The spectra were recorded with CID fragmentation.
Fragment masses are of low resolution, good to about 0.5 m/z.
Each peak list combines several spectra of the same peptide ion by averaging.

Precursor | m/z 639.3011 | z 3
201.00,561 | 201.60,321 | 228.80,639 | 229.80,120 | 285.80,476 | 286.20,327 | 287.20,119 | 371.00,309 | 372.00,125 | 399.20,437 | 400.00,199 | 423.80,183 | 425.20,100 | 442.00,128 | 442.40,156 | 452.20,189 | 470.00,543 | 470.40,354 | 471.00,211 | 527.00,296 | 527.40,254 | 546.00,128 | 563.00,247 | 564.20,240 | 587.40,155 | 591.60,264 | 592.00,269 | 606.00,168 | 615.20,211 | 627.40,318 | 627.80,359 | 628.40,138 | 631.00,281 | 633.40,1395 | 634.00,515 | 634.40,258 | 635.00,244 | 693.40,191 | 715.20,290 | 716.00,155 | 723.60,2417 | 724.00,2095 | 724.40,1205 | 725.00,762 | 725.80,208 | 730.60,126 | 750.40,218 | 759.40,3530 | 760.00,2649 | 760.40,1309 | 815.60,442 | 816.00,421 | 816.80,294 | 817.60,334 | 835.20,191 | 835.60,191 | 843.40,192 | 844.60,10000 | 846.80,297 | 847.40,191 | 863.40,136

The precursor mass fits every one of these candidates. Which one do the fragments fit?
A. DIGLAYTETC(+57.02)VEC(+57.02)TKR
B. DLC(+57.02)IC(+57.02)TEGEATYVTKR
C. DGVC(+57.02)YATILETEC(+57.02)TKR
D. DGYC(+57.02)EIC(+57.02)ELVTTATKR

Option A. b and y ions with a match: 14 for A, 3 for B, 2 for C and 0 for D.

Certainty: secure
Interpreted peaks:
399.20: b4
470.40: b5
527.40: y8 2+
592.00: y9 2+
723.60: y11 2+
759.40: y12 2+
816.00: y13 2+
844.60: y14 2+